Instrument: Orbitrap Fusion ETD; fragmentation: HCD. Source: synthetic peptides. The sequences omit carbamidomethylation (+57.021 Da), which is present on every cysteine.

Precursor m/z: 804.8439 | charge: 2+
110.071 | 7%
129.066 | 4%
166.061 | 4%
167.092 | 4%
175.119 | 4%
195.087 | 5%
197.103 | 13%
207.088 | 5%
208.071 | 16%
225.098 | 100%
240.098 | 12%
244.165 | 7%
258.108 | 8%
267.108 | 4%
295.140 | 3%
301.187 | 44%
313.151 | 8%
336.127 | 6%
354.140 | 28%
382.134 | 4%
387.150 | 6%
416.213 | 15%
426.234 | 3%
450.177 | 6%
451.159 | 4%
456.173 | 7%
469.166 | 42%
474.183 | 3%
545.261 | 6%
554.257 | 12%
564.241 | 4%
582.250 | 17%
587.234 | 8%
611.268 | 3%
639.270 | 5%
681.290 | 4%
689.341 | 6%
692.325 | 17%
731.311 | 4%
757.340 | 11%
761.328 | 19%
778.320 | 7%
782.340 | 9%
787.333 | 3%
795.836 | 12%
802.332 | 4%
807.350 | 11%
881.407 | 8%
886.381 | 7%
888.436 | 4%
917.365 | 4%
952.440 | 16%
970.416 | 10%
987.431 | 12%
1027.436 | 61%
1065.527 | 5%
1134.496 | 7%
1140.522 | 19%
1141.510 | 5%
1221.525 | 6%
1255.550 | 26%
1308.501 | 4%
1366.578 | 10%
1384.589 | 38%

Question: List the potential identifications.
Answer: SHEDIGYDFEDGPK
Confidence: 99%

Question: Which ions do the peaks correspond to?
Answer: 225.098 b2; 1027.436 y9; 301.187 y3; 469.166 b4; 1384.589 y12; 354.140 b3; 1255.550 y11; 761.328 y13^2+; 1140.522 y10; 582.250 b5; 692.325 y6; 416.213 y4; 197.103 a2; 795.836 parent-H2O^2+; 554.257 a5; 807.350 y7; 970.416 y8; 1366.578 y12-H2O; 244.165 y2; 110.071 imm H; 336.127 b3-H2O; 545.261 y5; 450.177 b8-H2O^2+; 1141.510 y10 isotope; 207.088 b2-H2O; 639.270 b6; 267.108 int HE; 917.365 b8; 382.134 int HED; 564.241 b5-H2O; 1308.501 b11; 802.332 b7; 451.159 b4-H2O

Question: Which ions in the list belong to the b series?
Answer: b2, b3, b4, b5, b6, b7, b8 and b11.